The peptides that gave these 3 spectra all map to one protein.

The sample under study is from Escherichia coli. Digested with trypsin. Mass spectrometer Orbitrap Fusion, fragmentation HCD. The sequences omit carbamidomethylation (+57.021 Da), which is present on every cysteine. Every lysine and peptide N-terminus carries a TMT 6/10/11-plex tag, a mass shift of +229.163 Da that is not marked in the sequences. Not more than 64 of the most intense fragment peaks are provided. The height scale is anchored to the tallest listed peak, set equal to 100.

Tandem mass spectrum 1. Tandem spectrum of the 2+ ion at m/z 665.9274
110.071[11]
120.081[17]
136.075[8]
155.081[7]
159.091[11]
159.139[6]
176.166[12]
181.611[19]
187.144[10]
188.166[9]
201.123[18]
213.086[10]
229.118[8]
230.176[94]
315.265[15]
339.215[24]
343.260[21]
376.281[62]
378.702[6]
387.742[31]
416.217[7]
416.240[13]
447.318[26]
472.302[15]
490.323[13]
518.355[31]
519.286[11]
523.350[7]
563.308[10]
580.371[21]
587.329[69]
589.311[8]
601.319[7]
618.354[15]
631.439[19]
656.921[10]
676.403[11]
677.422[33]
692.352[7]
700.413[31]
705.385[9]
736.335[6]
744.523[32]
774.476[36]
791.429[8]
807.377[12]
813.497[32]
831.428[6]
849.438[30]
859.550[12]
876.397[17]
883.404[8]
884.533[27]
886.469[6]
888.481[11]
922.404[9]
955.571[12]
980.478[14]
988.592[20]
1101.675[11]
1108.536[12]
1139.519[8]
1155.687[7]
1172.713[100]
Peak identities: 376.281 = y1 +K, 447.318 = y2 +A, 518.355 = y3 +A, 631.439 = y4 +L, 744.523 = y5 +L, 859.550 = y6 +D, 988.592 = y7 +E, 343.260 = b1 +L, 472.302 = b2 +E, 587.329 = b3 +D, 700.413 = b4 +L, 813.497 = b5 +L, 884.533 = b6 +A, 955.571 = b7 +A, 315.265 = a1, 656.921 = precursor-H2O^2
First choice: LEDLLAAK 0.99

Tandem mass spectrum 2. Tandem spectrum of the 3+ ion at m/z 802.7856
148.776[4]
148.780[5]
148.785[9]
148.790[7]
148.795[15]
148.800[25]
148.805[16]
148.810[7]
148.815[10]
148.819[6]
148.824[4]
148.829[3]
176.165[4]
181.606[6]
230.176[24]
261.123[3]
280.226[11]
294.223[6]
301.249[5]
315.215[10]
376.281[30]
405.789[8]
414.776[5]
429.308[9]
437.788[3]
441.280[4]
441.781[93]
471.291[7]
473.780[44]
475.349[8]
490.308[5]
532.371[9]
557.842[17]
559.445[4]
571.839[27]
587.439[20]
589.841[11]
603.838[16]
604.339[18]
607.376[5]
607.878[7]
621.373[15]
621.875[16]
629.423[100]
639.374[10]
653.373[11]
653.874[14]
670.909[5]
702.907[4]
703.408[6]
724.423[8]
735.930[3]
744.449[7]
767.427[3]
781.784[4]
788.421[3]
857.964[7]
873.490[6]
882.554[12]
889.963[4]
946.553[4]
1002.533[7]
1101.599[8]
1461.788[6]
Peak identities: 376.281 = y1 +K, 475.349 = y2 +V, 532.371 = y3 +G, 629.423 = y4 +P, 315.215 = y4^2, 744.449 = y5 +D, 873.490 = y6 +E, 1002.533 = y7 +E, 1101.599 = y8 +V, 788.421 = y12^2, 587.439 = b1 +K, 294.223 = b1^2, 946.553 = b4 +PM[Oxidation]D, 473.780 = b4^2, 603.838 = b6^2 +PY, 653.373 = b7^2 +V, 702.907 = b8^2 +V, 767.427 = b9^2 +E, 882.554 = b4-CH4SO, 559.445 = a1, 604.339 = b6^2 iso1, 653.874 = b7^2 iso1, 703.408 = b8^2 iso1
First choice: KPM[Oxidation]DPYVVEEDPGVK 0.99

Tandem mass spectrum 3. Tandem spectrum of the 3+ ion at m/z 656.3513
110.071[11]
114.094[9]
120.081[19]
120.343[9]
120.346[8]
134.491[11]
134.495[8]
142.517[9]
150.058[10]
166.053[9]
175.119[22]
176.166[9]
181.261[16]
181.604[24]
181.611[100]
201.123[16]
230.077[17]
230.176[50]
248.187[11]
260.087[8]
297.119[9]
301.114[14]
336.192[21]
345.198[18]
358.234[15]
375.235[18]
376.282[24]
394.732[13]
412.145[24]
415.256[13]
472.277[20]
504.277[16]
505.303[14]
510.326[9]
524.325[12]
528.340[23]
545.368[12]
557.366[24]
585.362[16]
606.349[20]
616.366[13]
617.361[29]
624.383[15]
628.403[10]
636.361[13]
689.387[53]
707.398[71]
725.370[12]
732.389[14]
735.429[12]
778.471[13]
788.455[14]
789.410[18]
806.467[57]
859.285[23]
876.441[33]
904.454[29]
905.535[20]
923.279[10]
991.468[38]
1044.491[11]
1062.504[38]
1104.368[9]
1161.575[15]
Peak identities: 175.119 = y1 +R, 375.235 = y3 +SI, 504.277 = y4 +E, 617.361 = y5 +I, 732.389 = y6 +D, 789.410 = y7 +G, 876.441 = y8 +S, 991.468 = y9 +D, 1062.504 = y10 +A, 1161.575 = y11 +V, 505.303 = b2 +QF, 606.349 = b3 +T, 707.398 = b4 +T, 806.467 = b5 +V, 905.535 = b6 +V, 1044.491 = y10-H2O, 689.387 = b4-H2O, 788.455 = b5-H2O, 778.471 = a5, 201.123 = int. TV, 260.087 = int. DSG, 120.081 = Imm-F
First choice: QFTTVVADSGDIESIR 0.99

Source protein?
Transaldolase A (talA, P0A869).

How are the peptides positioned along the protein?
QFTTVVADSGDIESIR (9-24), KPMDPYVVEEDPGVK (189-203), LEDLLAAK (308-315).

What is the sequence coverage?
Of 316 residues, they cover 39 (12%).